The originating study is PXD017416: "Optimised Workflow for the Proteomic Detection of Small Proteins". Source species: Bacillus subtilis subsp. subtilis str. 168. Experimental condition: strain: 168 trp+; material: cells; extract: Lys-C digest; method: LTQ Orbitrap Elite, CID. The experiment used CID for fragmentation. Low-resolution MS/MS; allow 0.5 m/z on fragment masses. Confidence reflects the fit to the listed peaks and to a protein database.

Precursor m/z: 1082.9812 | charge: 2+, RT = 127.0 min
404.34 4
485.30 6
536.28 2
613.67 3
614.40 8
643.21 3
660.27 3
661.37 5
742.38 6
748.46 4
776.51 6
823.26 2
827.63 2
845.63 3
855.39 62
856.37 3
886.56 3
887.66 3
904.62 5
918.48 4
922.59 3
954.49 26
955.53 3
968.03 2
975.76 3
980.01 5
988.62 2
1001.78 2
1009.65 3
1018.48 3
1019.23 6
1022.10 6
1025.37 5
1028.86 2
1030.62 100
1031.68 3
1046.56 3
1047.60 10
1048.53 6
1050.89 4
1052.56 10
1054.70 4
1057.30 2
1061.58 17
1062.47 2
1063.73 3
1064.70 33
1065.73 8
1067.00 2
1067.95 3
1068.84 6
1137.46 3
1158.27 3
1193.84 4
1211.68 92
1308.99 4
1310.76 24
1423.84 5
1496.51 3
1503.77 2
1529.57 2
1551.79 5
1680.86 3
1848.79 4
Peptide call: [Carbamyl]-YDYEQLVFC[Carbamidomethyl]QDEQSGLK [fairly high, 90%]
Modified residues: carbamylation on the N-terminus and carbamidomethylation on C9
Elemental formula: C94H137N23O34S
Calculated mass: 2163.9419 Da
Species: Bacillus subtilis
Neutral mass: 2163.948 Da
Residues whose order the peaks leave open: Y1-D2, E12-Q13, G15-K17
Annotated peaks: 404.34 = y4+, 485.30 = b3+, 614.40 = b4+, 661.37 = y6+, 742.38 = b5+, 776.51 = y7+, 827.63 = a6+, 855.39 = b6+, 856.37 = b6+ M+1, 886.56 = y8-H2O+, 904.62 = y8+, 922.59 = y15++, 954.49 = b7+, 955.53 = b7+ M+1, 1046.56 = y9-H2O+, 1047.60 = y9-NH3+, 1048.53 = y9-NH3+ M+1, 1064.70 = y9+, 1065.73 = y9+ M+1, 1211.68 = y10+, 1310.76 = y11+, 1423.84 = y12+, 1551.79 = y13+, 1680.86 = y14+, 1848.79 = b14+